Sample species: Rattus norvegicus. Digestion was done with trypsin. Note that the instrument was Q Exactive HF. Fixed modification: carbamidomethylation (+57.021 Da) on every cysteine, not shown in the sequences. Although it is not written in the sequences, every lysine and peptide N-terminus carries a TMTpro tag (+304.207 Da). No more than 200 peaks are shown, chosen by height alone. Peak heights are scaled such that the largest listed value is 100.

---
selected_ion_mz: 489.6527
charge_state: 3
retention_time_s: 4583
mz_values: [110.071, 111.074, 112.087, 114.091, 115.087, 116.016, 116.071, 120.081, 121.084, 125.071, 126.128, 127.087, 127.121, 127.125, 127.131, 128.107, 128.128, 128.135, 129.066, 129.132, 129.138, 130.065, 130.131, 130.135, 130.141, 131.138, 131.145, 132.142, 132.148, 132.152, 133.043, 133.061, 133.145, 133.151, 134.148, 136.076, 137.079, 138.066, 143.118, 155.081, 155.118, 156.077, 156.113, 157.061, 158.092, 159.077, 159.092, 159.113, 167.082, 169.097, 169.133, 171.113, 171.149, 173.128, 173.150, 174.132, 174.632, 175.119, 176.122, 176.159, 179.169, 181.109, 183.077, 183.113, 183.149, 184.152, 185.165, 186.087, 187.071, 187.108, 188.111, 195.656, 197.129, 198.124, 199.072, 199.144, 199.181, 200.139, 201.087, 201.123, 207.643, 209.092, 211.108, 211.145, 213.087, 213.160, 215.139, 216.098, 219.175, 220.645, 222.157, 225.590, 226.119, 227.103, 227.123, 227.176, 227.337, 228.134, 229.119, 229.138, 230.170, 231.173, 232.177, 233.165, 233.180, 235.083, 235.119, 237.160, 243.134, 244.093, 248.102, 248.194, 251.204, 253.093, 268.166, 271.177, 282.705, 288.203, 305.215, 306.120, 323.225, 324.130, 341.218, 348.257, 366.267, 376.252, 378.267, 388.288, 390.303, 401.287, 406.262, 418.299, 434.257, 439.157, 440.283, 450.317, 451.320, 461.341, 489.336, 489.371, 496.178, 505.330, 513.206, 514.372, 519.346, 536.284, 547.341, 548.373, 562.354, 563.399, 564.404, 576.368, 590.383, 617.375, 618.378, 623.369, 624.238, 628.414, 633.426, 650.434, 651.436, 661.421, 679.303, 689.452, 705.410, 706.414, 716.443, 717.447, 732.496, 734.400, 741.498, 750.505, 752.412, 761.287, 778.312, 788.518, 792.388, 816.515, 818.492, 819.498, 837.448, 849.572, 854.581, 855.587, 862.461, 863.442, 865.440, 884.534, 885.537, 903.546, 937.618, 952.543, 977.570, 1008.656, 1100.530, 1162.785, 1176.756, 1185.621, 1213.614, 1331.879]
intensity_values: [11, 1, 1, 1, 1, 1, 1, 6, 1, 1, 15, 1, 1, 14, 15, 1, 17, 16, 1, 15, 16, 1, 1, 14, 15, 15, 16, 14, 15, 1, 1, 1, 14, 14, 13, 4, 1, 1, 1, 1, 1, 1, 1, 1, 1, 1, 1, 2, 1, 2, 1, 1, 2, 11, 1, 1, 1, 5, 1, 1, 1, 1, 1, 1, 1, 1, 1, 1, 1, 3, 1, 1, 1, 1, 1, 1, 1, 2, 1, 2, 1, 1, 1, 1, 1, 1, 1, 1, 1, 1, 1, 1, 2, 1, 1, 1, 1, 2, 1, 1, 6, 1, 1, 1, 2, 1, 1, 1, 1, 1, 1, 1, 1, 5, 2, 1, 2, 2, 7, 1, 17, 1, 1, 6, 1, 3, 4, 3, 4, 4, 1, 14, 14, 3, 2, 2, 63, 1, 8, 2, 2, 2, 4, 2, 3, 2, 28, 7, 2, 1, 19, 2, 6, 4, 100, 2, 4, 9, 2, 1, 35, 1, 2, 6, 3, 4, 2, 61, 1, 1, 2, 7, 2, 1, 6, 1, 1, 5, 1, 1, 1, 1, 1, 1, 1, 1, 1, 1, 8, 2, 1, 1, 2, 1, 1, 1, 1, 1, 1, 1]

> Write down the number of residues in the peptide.
Its length is 8 residues.

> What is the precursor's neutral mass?
Multiplying (m/z − 1.00728) by 3 gives a neutral mass of 1465.936 Da.

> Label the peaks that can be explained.
451.320 is y(1) +K | 564.404 is y(2) +L | 282.705 is y(2) 2+ | 651.436 is y(3) +S | 750.505 is y(4) +V | 849.572 is y(5) +V | 434.257 is b(1) +E | 547.341 is b(2) +L | 618.378 is b(3) +A | 717.447 is b(4) +V | 816.515 is b(5) +V | 903.546 is b(6) +S | 633.426 is y(3)-H2O | 732.496 is y(4)-H2O | 885.537 is b(6)-H2O | 406.262 is a(1) | 519.346 is a(2) | 590.383 is a(3) | 689.452 is a(4) | 788.518 is a(5) | 143.118 is AV-CO internal | 159.113 is VS-CO internal | 169.097 is VS-H2O internal | 171.113 is AV internal | 171.149 is VV-CO internal | 173.128 is SL-CO internal | 183.113 is SL-H2O internal | 187.108 is VS internal | 199.144 is VV internal | 201.123 is SL internal | 305.215 is tag ion | 126.128 is reporter ion | 127.121 is reporter ion | 127.125 is reporter ion | 127.131 is reporter ion | 128.128 is reporter ion | 128.135 is reporter ion | 129.132 is reporter ion | 129.138 is reporter ion | 130.131 is reporter ion | 130.135 is reporter ion | 130.141 is reporter ion | 131.138 is reporter ion | 131.145 is reporter ion | 132.142 is reporter ion | 132.148 is reporter ion | 132.152 is reporter ion | 133.145 is reporter ion | 133.151 is reporter ion | 134.148 is reporter ion | 174.132 is SL-CO internal M+1 | 188.111 is VS internal M+1

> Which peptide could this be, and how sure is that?
ELAVVSLK
Assignment confidence: very strong

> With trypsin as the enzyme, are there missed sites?
The peptide contains none.

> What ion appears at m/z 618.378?
m/z 618.378 is assigned as b(3), that is, the first 3 residues (ELA), charge 1+.